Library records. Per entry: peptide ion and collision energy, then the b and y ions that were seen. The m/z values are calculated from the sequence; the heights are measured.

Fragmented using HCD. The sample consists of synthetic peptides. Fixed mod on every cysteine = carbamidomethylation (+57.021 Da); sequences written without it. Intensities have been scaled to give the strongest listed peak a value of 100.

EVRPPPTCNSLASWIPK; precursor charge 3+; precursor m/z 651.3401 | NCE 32
(147.113 22) y1,(229.118 7) b2,(241.640 4) b4++,(244.166 100) y2,(272.168 3) y4++,(290.166 10) b5++,(338.692 5) b6++,(357.250 12) y3
(385.219 47) b3,(389.216 3) b7++,(482.272 11) b4,(526.253 3) b9++,(543.329 7) y4,(569.769 18) b10++,(626.311 7) b11++,(630.361 19) y5
(661.830 5) b12++,(687.348 8) y12++,(701.398 48) y6,(705.346 3) b13++,(735.874 3) y13++,(777.425 25) b7,(784.401 4) y14++,(798.385 3) b14++
(814.482 20) y7,(854.927 3) b15++,(862.451 4) y15++,(901.514 11) y8,(937.456 11) b8,(1015.557 9) y9,(1051.499 5) b9,(1138.531 7) b10
(1175.588 3) y10

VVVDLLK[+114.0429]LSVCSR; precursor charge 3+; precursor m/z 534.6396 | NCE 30
(175.119 4) y1,(199.144 64) b2,(261.129 2) y4++,(262.151 8) y2,(298.213 3) b3,(304.645 1) y5++,(413.239 4) b4,(422.182 32) y3
(441.276 14) b7++,(482.256 26) y7++,(521.250 29) y4,(526.324 8) b5,(538.798 32) y8++,(541.334 2) b9++,(595.340 20) y9++,(608.282 97) y5
(639.408 5) b6,(652.853 16) y10++,(670.884 5) b11++,(702.387 46) y11++,(721.366 100) y6,(751.922 8) y12++,(881.545 3) b7,(963.504 48) y7
(1076.588 13) y8,(1189.672 2) y9,(1304.699 2) y10

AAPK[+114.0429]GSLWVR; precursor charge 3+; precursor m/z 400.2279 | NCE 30
(143.081 29) b2,(175.119 27) y1,(230.637 5) y3++,(274.187 38) y2,(287.179 1) y4++,(460.267 77) y3,(480.275 7) y7++,(482.272 2) b4
(528.801 100) y8++,(564.320 2) y9++,(573.351 17) y4,(626.326 3) b6,(660.383 7) y5,(717.404 50) y6,(739.410 1) b7,(959.542 18) y7

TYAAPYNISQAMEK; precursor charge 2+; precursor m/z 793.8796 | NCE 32
(147.113 4) y1,(265.118 98) b2,(276.155 5) y2,(336.155 100) b3,(407.193 13) b4,(478.233 11) y4,(590.787 25) y10++,(606.292 8) y5
(626.306 5) y11++,(693.324 38) y6,(806.408 13) y7,(920.451 27) y8,(1083.514 19) y9,(1180.567 98) y10,(1251.604 17) y11,(1322.641 18) y12

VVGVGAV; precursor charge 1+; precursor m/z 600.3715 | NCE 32
(118.086 21) y1,(189.123 8) y2,(199.144 37) b2,(246.145 19) y3,(256.166 100) b3,(345.213 8) y4,(355.234 13) b4,(402.235 13) y5
(412.255 6) b5,(483.293 13) b6,(501.303 5) y6

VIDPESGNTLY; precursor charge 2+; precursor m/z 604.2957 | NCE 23
(182.081 100) y1,(213.160 14) b2,(295.165 16) y2,(328.187 14) b3,(396.213 1) y3,(554.282 6) b5,(567.277 8) y5,(641.314 4) b6
(654.309 4) y6,(698.336 2) b7,(812.378 8) b8,(880.405 11) y8,(913.426 71) b9,(995.432 4) y9,(1026.510 48) b10

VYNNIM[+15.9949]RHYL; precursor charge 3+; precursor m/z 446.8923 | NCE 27
(132.102 6) y1,(263.139 5) b2,(295.165 7) y2,(368.184 3) y5++,(424.726 2) y6++,(432.224 2) y3,(481.747 6) y7++,(522.756 3) b8++
(538.769 58) y8++,(604.287 1) b9++,(620.301 100) y9++,(735.361 6) y5,(848.445 3) y6,(962.488 2) y7

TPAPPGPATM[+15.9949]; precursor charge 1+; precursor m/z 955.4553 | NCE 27
(270.145 2) b3,(367.198 5) b4,(435.191 7) y4,(464.250 1) b5,(492.212 3) y5,(521.272 7) b6,(589.265 15) y6,(686.318 100) y7
(689.362 5) b8,(757.355 16) y8,(790.409 7) b9,(854.408 2) y9

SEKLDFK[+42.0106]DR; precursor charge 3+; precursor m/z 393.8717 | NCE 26
(175.119 33) y1,(217.082 14) b2,(230.629 11) y3++,(287.148 6) b5++,(290.146 88) y2,(304.164 25) y4++,(345.177 5) b3,(458.261 17) b4
(460.251 100) y3,(482.267 66) y7++,(546.788 15) y8++,(573.288 41) b5,(607.320 47) y4,(720.356 10) b6,(722.347 49) y5,(835.431 46) y6

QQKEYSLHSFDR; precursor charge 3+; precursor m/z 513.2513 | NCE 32
(175.119 27) y1,(257.124 3) b2,(290.146 1) y2,(331.156 53) y5++,(387.698 8) y6++,(431.214 5) y7++,(437.214 17) y3,(524.246 100) y4
(577.267 12) y9++,(641.315 28) y10++,(661.305 44) y5,(774.389 8) y6,(861.421 9) y7,(1024.485 5) y8,(1153.527 3) y9

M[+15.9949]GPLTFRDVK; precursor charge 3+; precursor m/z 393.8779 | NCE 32
(147.113 74) y1,(205.064 8) b2,(246.181 100) y2,(302.117 2) b3,(332.692 2) y5++,(361.208 3) y3,(383.216 12) y6++,(439.758 13) y7++
(488.285 12) y8++,(516.795 5) y9++,(517.309 8) y4,(664.378 16) y5,(765.425 43) y6,(878.509 15) y7

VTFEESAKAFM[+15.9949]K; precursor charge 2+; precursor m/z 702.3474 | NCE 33
(147.113 35) y1,(201.123 69) b2,(294.148 29) y2,(348.192 5) b3,(441.217 22) y3,(464.234 16) y8++,(477.234 16) b4,(512.254 35) y4
(528.755 20) y9++,(602.289 100) y10++,(640.349 23) y5,(652.813 69) y11++,(711.386 22) y6,(764.346 7) b7,(798.418 60) y7,(927.460 68) y8
(963.478 10) b9,(1056.503 55) y9,(1110.547 7) b10,(1203.571 61) y10,(1257.582 4) b11,(1304.619 7) y11

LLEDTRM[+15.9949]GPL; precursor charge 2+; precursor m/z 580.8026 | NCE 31
(132.102 12) y1,(227.175 49) b2,(229.155 17) y2,(286.176 5) y3,(356.218 5) b3,(433.212 4) y4,(467.719 4) y8++,(471.245 2) b4
(515.255 6) b9++,(524.261 12) y9++,(589.313 7) y5,(690.360 26) y6,(728.394 4) b6,(805.387 36) y7,(932.451 10) b8,(934.430 100) y8
(1047.514 16) y9